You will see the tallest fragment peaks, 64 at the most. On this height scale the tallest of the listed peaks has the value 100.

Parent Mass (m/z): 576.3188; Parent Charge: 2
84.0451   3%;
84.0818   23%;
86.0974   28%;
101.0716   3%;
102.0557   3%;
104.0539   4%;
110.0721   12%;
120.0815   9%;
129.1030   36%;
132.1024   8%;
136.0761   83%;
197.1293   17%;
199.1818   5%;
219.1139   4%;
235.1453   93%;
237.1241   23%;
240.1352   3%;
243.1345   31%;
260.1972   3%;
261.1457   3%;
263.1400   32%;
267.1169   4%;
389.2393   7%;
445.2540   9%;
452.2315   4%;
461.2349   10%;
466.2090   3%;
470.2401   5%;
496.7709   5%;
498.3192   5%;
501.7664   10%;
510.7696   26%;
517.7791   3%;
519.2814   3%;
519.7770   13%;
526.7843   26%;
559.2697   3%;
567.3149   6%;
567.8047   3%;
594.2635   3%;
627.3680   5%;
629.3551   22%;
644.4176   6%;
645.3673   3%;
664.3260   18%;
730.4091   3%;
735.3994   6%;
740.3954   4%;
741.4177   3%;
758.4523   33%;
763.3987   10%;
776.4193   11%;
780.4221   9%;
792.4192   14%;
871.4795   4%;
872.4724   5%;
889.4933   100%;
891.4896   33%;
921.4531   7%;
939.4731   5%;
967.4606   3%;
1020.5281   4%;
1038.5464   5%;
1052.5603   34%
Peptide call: VYMNRVKEI [near certain, 99%]
Modifications: none | Molecular formula: C51H86N14O14S | Theoretical neutral mass: 1150.6169 Da | Explained intensity: 72% | Cleavages seen: 8 of 8 | Protein's organism: Homo sapiens | Observed mass: 1150.623 Da
Assignments:
m/z 84.0451: immonium E-H2O
m/z 84.0818: immonium K-NH3
m/z 86.0974: immonium L/I
m/z 102.0557: immonium E
m/z 104.0539: immonium M
m/z 132.1024: y1
m/z 136.0761: immonium Y
m/z 235.1453: a2
m/z 243.1345: y2-H2O
m/z 261.1457: y2
m/z 263.1400: b2
m/z 389.2393: y3
m/z 445.2540: y7^2
m/z 498.3192: NRVK internal
m/z 501.7664: b8-H2O^2
m/z 510.7696: b8^2
m/z 517.7791: y8-H2O^2
m/z 526.7843: y8^2
m/z 567.3149: precursor-H2O^2
m/z 567.8047: precursor-NH3^2
m/z 644.4176: y5
m/z 664.3260: b5
m/z 735.3994: a6
m/z 758.4523: y6
m/z 763.3987: b6
m/z 871.4795: y7-H2O
m/z 872.4724: y7-NH3
m/z 889.4933: y7
m/z 891.4896: b7
m/z 1020.5281: b8
m/z 1052.5603: y8

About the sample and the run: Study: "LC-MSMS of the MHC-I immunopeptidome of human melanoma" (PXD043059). Source organism: Homo sapiens. Sample details: extract: MHC class I immunoprecipitated peptides. Was there a digestion step? No, the peptides were measured without protease treatment. Instrument | orbitrap.